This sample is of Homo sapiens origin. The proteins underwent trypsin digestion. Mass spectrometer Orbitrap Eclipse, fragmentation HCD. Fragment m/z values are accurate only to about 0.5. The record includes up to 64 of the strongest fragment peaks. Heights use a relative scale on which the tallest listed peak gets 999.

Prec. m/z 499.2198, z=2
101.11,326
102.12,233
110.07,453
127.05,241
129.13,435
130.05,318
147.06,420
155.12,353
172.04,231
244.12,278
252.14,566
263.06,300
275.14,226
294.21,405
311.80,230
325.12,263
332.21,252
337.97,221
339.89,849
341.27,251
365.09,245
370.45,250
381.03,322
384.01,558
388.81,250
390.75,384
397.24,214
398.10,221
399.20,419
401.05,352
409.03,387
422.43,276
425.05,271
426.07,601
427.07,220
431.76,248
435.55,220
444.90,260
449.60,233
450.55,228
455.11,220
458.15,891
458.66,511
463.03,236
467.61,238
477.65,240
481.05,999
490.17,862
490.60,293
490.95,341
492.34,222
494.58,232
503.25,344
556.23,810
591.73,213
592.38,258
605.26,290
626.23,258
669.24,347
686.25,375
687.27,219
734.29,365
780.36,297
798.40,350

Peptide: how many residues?
Its length is 8 residues.

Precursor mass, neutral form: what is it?
Result 996.425 Da; calc: (m/z − 1.00728) × 2.

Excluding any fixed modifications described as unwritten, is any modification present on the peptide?
Yes; oxidation on M5 and oxidation on M7.

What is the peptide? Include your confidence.
1. QAEIM[+15.9949]DM[+15.9949]K	99%

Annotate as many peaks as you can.
147.06,y1 +K
294.21,y2 +M[+15.9949]
409.03,y3 +D
556.23,y4 +M[+15.9949]
669.24,y5 +I
798.40,y6 +E
129.13,y1-18
780.36,y6-18
101.11,a1
172.04,a2
490.17,precursor-18(2+)

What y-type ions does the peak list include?
y1, y2, y3, y4, y5 and y6.

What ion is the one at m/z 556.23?
Ion: y4. m/z: 556.23. Corresponds to the last 4 residues (MDMK), charge 1+.

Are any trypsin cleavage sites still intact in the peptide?
No missed sites.